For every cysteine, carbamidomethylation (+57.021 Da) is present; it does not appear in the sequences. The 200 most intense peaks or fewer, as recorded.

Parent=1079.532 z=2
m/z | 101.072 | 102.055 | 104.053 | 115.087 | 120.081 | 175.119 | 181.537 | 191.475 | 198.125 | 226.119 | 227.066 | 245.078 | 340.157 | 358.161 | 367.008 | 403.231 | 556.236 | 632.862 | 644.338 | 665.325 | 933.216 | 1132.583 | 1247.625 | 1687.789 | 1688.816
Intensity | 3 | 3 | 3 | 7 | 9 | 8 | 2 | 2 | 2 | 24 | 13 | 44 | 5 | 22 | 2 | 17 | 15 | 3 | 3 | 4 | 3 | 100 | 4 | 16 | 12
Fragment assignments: y1+ +R = 175.119; y3+ +VE = 403.231; y5+ +FD = 665.325; y9+ = 1132.583; b2+ +ED = 245.078; b3+ +L = 358.161; b2-H2O+ = 227.066; a1+ = 102.055; int PQ-CO = 198.125; int PQ = 226.119; int PQNTD = 556.236; immonium Q = 101.072; immonium F = 120.081
Possible identities:
  EDLIPQNTDPWALFDVER (very likely)
Modifications: none
Chemical formula: C97H144N24O32
Calculated mass: 2157.0378 Da
Observed mass: 2157.049 Da

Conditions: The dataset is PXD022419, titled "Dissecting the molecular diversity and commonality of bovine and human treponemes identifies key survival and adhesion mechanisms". The sample: material: cell pellet. The peptides come from proteins digested with trypsin. Note that the instrument was Q Exactive.